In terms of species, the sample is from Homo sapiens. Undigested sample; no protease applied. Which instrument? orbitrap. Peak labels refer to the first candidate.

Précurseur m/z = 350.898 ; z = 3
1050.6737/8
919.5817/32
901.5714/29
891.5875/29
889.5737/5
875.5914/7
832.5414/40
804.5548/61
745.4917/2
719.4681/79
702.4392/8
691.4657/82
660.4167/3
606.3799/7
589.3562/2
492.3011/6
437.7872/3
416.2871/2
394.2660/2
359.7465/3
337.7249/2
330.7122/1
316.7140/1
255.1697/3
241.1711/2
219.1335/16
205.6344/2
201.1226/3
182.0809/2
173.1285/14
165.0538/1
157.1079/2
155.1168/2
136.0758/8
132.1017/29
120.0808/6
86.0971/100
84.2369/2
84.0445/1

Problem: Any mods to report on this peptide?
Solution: None to report.

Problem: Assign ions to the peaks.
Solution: 86.10 = Imm-L/I, 719.47 = b6, 804.55 = a7, 832.54 = b7, 919.58 = b8, 901.57 = b8-H2O, 132.10 = y1, 891.59 = a8, 219.13 = y2, 702.44 = b6-NH3, 1050.67 = prec, 606.38 = b5, 492.30 = b4-NH3, 201.12 = y2-H2O, 255.17 = b4^2, 589.36 = b5-NH3, 205.63 = b3^2

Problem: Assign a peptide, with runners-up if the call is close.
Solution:
  RPRVPLISI (0.99)

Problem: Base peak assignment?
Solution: That's Imm-L/I at m/z 86.0971, in other words the immonium ion of leucine or isoleucine.

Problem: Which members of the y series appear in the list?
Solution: y1 and y2.

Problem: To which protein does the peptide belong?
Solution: Cytochrome P450 2U1 (CYP2U1, Q7Z449), residues 150 to 158.

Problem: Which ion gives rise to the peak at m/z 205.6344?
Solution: The ion observed at m/z 205.6344 is b3^2. It represents the first 3 residues (RPR), charge 2+.